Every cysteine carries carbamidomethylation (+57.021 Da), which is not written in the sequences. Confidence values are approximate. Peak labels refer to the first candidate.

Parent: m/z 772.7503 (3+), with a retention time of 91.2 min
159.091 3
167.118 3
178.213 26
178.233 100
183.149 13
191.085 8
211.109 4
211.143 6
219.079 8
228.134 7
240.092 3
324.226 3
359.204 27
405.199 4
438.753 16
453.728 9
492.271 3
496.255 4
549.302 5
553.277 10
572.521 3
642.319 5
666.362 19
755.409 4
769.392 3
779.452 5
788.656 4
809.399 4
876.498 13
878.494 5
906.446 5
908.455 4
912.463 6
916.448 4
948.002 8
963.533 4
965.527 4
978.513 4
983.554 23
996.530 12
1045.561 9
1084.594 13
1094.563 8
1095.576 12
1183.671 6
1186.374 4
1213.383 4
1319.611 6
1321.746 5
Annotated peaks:
359.204,y3 +PSR
983.554,y9
1084.594,y10 +T
1183.671,y11 +V
948.002,y18^2
228.134,b2 +LN
996.530,b10
755.409,y7-18
965.527,y9-18
211.109,b2-17
978.513,b10-18
Peptide matches: {"LNPPPIGGSYHVTPITVVDPSR": "90%"}
Mass error: +0.7 ppm | Backbone bonds with an ion: 7 of 21 | Order not fixed by the main ion series: L1-N2, P5-Y10, P14-D19, P20-R22

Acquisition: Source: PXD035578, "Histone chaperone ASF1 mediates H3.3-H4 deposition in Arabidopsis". The sample was taken from Arabidopsis thaliana. Recorded for this sample: strain: Col-0; method: IP-MS, 140 min gradient, Orbitrap. The digesting enzyme was trypsin. The experiment used HCD for fragmentation.